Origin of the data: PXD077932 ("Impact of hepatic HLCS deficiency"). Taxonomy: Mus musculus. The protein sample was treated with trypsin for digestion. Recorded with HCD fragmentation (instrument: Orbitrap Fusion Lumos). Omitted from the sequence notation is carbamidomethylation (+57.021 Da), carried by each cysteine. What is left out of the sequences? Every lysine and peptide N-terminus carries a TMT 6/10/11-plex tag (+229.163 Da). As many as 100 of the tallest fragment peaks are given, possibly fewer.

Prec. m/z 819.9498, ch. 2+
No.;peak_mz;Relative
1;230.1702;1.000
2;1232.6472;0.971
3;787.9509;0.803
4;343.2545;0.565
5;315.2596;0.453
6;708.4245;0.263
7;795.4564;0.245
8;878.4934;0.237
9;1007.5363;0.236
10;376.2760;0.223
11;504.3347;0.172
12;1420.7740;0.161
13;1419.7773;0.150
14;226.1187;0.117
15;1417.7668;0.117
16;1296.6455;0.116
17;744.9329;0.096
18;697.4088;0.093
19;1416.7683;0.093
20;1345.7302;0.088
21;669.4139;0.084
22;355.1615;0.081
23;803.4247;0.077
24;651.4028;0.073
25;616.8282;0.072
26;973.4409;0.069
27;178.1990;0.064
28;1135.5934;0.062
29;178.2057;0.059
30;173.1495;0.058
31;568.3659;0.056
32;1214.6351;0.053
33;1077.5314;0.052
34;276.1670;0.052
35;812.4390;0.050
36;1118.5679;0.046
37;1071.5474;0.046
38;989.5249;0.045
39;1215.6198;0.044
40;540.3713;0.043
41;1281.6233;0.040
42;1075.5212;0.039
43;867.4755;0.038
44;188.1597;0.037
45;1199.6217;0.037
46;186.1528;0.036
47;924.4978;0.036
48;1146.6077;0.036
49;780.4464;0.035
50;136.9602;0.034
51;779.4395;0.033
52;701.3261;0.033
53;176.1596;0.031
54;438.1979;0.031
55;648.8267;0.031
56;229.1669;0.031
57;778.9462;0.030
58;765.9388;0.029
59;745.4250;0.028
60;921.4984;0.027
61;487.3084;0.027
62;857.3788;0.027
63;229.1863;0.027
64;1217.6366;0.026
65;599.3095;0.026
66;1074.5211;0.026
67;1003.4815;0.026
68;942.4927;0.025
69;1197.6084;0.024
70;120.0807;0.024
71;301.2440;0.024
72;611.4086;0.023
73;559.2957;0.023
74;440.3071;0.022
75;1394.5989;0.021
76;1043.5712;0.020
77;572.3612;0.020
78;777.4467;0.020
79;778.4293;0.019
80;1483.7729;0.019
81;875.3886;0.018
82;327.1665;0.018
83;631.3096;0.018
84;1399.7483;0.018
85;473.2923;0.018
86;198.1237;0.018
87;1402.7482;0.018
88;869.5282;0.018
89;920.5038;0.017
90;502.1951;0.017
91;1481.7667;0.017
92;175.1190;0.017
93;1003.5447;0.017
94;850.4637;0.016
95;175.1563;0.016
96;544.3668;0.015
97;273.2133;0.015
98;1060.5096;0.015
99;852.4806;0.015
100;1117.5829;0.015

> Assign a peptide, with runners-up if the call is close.
LPQEM[Oxidation]SGFQK
Estimated probability: 99%

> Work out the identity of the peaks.
y1+ +K 376.2760
y2+ +Q 504.3347
y3+ +F 651.4028
y4+ +G 708.4245
y5+ +S 795.4564
y6+ +M[Oxidation] 942.4927
y9+ +PQE 1296.6455
y9++ 648.8267
b1+ +L 343.2545
b2+ +P 440.3071
b3+ +Q 568.3659
b4+ +E 697.4088
y2-NH3+ 487.3084
y5-H2O+ 777.4467
y5-NH3+ 778.4293
y6-CH4SO+ 878.4934
y7-CH4SO+ 1007.5363
y8-CH4SO+ 1135.5934
y9-CH4SO+ 1232.6472
y9-CH4SO++ 616.8282
b5-CH4SO+ 780.4464
b6-CH4SO+ 867.4755
b7-CH4SO+ 924.4978
b9-CH4SO+ 1199.6217
a1+ 315.2596
a3+ 540.3713
a4+ 669.4139
prec-CH4SO++ 787.9509
int(PQE) 355.1615
int(PQEM[Oxidation]) 502.1951
immonium F 120.0807
intact tag 230.1702

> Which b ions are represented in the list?
b1, b2, b3 and b4.

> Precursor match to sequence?
A theoretical m/z of 819.9499 puts the error at -0.1 ppm.

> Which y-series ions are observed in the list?
y1, y2, y3, y4, y5, y6 and y9.